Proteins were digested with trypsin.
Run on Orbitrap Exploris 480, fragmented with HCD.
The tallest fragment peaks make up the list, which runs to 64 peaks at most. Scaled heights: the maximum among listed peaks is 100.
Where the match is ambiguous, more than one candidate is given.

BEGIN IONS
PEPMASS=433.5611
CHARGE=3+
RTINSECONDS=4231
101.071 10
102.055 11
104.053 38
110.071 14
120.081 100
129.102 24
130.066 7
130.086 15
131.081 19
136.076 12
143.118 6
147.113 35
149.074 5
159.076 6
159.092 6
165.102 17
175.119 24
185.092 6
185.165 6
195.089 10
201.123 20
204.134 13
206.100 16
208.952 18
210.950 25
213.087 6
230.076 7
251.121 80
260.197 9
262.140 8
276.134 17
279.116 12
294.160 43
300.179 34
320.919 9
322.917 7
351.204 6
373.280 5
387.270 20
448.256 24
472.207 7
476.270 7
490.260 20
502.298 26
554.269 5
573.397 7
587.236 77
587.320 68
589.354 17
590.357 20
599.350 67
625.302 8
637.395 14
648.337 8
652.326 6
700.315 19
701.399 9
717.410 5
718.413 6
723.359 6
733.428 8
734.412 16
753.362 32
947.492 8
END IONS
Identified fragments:
175.12,y1
387.27,y3
502.30,y4
599.35,y5
300.18,y5^2+
587.24,b5
554.27,b10-NH3^2+
102.06,immonium E
Best match: DRAEDIPDLVR
Confidence: 0.99
PTMs: none; Molecular formula: C54H91N17O20; Precursor error: -0.9 ppm; Bonds covered: 5 of 10
Probable second peptide in the scan: SAGHWLAEPFGK/3 at m/z 433.89, with y1 147.11, b2 159.08, y2 204.13, y3 351.20, y4 448.26, y6 648.34, b7 723.36, y8 947.49